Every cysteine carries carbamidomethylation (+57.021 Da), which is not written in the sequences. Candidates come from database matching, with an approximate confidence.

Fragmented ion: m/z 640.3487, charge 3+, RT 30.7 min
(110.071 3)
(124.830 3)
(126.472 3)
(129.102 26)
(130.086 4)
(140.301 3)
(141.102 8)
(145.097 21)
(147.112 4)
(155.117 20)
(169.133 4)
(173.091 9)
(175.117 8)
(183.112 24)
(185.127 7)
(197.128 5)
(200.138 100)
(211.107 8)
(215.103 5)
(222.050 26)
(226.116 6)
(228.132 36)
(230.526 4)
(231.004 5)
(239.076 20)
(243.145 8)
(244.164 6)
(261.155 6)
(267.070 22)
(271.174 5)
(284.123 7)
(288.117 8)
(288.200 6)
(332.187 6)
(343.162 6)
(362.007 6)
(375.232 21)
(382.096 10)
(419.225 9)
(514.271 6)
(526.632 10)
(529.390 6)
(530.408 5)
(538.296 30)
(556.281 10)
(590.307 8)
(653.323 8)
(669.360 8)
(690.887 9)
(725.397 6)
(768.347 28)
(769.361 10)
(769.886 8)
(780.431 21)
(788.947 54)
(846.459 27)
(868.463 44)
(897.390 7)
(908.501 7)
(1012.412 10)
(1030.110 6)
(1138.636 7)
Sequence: NIDPVNKVQNKLHSANK
Estimated confidence: 0.99
Modifications: none
Molecular formula: C82H139N27O26
Mass error: -7.4 ppm
Intensity explained: 44%
Cleavages seen: 11 of 16
Source protein: Testis-expressed protein 9 (TEX9, Q8N6V9)
Residues: 109-125
Protein's organism: Homo sapiens
Observed mass: 1918.024 Da
Residues whose order the peaks leave open: N1-I2, P4-V5, V8-K11
Ions assigned:
200.138	a2
788.947	y14(2+)
228.132	b2
846.459	y15(2+)
129.102	y1-H2O
780.431	y7-NH3
556.281	y5
419.225	y4
690.887	y12(2+)
211.107	b2-NH3
653.323	b6
669.360	y6
243.145	y2-H2O
1138.636	y10
261.155	y2
332.187	y3
343.162	b3
147.112	y1
130.086	y1-NH3
110.071	imm H

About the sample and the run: Sample: Homo sapiens. Digested with trypsin. Precursor fragmentation: HCD.